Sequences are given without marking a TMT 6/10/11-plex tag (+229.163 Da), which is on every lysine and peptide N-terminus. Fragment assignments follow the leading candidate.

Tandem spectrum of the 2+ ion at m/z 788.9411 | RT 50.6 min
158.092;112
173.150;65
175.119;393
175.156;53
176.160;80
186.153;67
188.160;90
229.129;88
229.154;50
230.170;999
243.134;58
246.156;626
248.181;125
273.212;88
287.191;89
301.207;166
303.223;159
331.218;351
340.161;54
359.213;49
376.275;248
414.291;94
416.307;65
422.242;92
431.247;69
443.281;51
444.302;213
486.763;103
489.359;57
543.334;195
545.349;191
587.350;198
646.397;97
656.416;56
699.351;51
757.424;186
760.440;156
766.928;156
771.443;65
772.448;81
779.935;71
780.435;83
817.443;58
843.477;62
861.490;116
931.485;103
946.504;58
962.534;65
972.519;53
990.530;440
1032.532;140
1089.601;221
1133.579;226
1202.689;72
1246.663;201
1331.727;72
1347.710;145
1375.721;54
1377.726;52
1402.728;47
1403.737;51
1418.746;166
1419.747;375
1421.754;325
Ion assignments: 158.092 [y1-NH3]; 175.119 [y1]; 229.129 [y2-NH3]; 230.170 [cleaved tag]; 243.134 [internal LE]; 246.156 [y2]; 303.223 [a1]; 331.218 [b1]; 416.307 [a2]; 444.302 [b2]; 545.349 [b3]; 587.350 [y5]; 646.397 [b4]; 760.440 [b5]; 779.935 [parent-H2O^2]; 780.435 [parent-H2O^2+i]; 817.443 [y7]; 843.477 [b6-H2O]; 861.490 [b6]; 931.485 [y8]; 962.534 [a7]; 972.519 [b7-H2O]; 990.530 [b7]; 1032.532 [y9]; 1089.601 [b8]; 1133.579 [y10]; 1202.689 [b9]; 1246.663 [y11]; 1331.727 [b10]
Proposed peptide: TLTTNTEVLEAR
Match confidence: firm, 99%
Chemical formula: C64[13C]4H118N17[15N]O24
Theoretical neutral mass: 1575.8671 Da
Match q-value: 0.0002
Protein match: Centrocortin, isoform A (Cen, Q9VIK6)
Residues: 108-119
Taxon: Drosophila melanogaster
Neutral mass: 1575.868 Da

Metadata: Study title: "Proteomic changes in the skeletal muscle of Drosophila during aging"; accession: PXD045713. Source species: Drosophila melanogaster. Proteins were cut into peptides with trypsin. Instrument = Orbitrap Fusion; fragmentation = HCD.